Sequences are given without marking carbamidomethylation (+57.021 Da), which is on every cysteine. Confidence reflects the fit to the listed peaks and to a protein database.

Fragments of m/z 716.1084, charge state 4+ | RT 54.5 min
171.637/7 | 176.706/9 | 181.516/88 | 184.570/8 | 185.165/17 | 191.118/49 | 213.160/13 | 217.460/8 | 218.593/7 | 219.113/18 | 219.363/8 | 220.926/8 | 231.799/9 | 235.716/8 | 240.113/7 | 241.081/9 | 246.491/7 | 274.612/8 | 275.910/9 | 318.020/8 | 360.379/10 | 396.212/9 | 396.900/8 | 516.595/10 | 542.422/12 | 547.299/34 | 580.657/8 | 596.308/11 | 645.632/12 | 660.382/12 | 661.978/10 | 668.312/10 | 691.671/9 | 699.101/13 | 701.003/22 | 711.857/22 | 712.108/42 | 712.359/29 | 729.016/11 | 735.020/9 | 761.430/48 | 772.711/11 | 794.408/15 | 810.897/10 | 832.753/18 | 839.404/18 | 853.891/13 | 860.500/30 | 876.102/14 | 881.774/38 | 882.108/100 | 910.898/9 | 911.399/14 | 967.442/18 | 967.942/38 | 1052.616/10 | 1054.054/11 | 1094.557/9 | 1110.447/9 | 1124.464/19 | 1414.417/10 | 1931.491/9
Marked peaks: 547.299 y4+ | 660.382 y5+ | 761.430 y6+ | 860.500 y7+ | 794.408 y21+++ | 832.753 y22+++ | 881.774 y23+++ | 219.113 b2+ | 1124.464 b10+ | 701.003 b19+++ | 1054.054 y18-NH3++ | 191.118 a2+ | 711.857 p-NH3++++ | 712.108 p-NH3++++ iso1 | 712.359 p-NH3++++ iso2 | 882.108 y23+++ iso1
First choice: AFFDDAARDDHSAKLFGHVTLPQFR
Confidence in the match: highly likely
Elemental formula: C130H189N37O37 | Error: -0.0 ppm | Explained intensity: 47% | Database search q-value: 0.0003 | Protein match: Uncharacterized protein (CHLRE_02g142126v5, A8JDK1) | Taxon: Chlamydomonas reinhardtii | Measured neutral mass: 2860.404 Da

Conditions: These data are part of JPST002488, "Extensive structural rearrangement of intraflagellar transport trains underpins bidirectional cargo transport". In terms of species, the sample is from Chlamydomonas reinhardtii. Sample details: strain: CC-4422 (dhc1b-3, mt+); genotype: dhc1b-3 temperature-sensitive dynein-2 heavy chain mutant; material: cilia; treatment: 34 °C for 10 hours, in situ DSSO cross-linking; medium: Tris-acetate-phosphate (TAP); extract: DSSO cross-linked peptides, size exclusion chromatography fraction; fraction: SEC C4. Digest: trypsin. Analysis was carried out on Orbitrap Eclipse.